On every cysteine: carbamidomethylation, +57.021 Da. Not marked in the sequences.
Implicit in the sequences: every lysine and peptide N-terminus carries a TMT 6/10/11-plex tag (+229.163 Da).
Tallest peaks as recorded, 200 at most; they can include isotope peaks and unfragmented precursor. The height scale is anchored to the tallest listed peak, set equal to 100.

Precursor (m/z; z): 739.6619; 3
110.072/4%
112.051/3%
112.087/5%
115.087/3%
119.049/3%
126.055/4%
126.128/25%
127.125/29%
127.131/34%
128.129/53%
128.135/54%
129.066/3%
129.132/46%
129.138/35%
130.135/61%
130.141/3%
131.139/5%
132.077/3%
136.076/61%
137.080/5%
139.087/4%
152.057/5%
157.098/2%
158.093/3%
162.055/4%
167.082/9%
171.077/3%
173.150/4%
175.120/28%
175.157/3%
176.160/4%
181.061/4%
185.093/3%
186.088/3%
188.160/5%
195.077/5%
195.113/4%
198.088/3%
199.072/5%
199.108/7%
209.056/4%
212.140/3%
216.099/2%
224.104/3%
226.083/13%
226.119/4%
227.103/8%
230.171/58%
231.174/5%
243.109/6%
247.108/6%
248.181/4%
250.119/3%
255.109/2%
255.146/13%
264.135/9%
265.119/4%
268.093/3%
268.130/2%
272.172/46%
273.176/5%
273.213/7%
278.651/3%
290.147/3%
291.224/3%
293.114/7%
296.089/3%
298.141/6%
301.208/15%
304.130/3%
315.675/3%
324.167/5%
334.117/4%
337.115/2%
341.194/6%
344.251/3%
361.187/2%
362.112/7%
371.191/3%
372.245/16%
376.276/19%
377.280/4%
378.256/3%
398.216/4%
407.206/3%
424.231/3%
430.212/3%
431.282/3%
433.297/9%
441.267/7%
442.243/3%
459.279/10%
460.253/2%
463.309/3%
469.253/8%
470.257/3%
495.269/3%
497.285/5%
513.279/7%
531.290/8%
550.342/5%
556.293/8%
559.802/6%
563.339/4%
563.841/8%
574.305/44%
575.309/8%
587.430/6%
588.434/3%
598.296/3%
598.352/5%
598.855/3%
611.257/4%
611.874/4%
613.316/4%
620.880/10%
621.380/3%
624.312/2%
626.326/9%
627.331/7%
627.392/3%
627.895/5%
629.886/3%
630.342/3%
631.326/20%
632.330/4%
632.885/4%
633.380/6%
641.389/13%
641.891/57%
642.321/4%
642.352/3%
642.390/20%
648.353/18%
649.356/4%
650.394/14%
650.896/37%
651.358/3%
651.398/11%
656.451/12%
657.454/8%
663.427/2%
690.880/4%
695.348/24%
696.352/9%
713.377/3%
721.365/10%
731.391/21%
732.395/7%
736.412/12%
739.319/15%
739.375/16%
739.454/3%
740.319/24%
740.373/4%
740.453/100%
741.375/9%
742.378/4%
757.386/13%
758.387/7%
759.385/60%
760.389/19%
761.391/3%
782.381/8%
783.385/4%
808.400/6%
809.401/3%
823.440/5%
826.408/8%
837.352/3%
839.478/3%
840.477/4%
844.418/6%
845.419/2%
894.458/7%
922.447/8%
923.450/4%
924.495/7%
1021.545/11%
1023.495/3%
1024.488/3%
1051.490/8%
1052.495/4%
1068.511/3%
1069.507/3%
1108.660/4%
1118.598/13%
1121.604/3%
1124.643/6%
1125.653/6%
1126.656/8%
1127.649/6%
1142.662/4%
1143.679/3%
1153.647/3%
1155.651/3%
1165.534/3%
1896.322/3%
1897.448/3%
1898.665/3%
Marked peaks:
175.120: y1
272.172: y2
611.257: y5
837.352: y7
301.208: b1
372.245: b2
459.279: b3
574.305: b4
631.326: b5
759.385: b6
922.447: b7
1051.490: b8
1165.534: b9
158.093: y1-17
255.146: y2-17
341.194: y3-98
442.243: y4-98
513.279: y5-98
642.321: y6-98
826.408: y8-98
1068.511: y10-98
441.267: b3-18
556.293: b4-18
613.316: b5-18
741.375: b6-18
273.213: a1
344.251: a2
431.282: a3
731.391: a6
894.458: a7
1023.495: a8
298.141: internal PEA
112.087: immonium R-17
136.076: immonium Y
230.171: tag ion
126.128: reporter ion
127.125: reporter ion
127.131: reporter ion
128.129: reporter ion
128.135: reporter ion
129.132: reporter ion
129.138: reporter ion
130.135: reporter ion
130.141: reporter ion
131.139: reporter ion
137.080: immonium Y isotope
231.174: tag ion isotope
273.176: y2 isotope
575.309: b4 isotope
632.330: b5 isotope
732.395: a6 isotope
742.378: b6-18 isotope
760.389: b6 isotope
761.391: b6 2nd isotope
923.450: b7 isotope
1024.488: a8 isotope
1052.495: b8 isotope
1069.507: y10-98 isotope
Peptide matches:
1) AASDGQYENQSPEATS(+79.97)PR - likely
2) AASDGQYENQS(+79.97)PEATSPR - long shot

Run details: Origin (species): Mus musculus. Experimental condition: strain: C57BL/6J; material: pancreatic islets.